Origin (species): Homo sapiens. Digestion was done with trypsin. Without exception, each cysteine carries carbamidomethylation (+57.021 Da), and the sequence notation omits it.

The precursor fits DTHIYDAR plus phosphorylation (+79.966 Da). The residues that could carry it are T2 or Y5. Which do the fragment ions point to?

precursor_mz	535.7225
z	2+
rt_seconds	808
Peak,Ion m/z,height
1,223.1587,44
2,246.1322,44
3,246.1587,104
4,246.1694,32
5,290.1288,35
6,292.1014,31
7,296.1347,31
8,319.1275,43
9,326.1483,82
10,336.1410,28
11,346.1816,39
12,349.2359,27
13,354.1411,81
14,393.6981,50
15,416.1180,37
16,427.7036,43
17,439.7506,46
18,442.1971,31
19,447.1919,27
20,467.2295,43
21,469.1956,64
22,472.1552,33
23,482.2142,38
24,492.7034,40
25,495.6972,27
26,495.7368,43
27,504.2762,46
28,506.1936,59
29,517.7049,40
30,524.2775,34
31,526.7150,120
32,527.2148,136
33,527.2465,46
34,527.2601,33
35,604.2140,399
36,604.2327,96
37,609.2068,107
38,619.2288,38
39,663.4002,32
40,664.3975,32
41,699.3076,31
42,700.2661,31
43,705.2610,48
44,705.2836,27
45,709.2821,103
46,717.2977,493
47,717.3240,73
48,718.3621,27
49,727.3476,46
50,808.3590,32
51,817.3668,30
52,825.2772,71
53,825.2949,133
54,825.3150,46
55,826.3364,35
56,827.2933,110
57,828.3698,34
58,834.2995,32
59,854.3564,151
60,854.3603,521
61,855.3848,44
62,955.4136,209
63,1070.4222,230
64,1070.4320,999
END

Fits Y5, not T2: y_4 at 604.2140, y_5 at 717.2977 and y_6 at 854.3564. Modified at Y5: DTHIY[Phospho]DAR.

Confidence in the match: very strong
Explained peaks: y_2 = 246.1587; a_3 = 326.1483; b_3 = 354.1411; b_4 = 467.2295; y_7-H2O++ = 469.1956; precursor-H2O++ = 526.7150; precursor-NH3++ = 527.2148; y_4 = 604.2140; internal-HIY[Phospho]D = 609.2068; y_5-NH3 = 700.2661; y_5 = 717.2977; b_6 = 825.2772; y_6 = 854.3564; y_7 = 955.4136; precursor = 1070.4320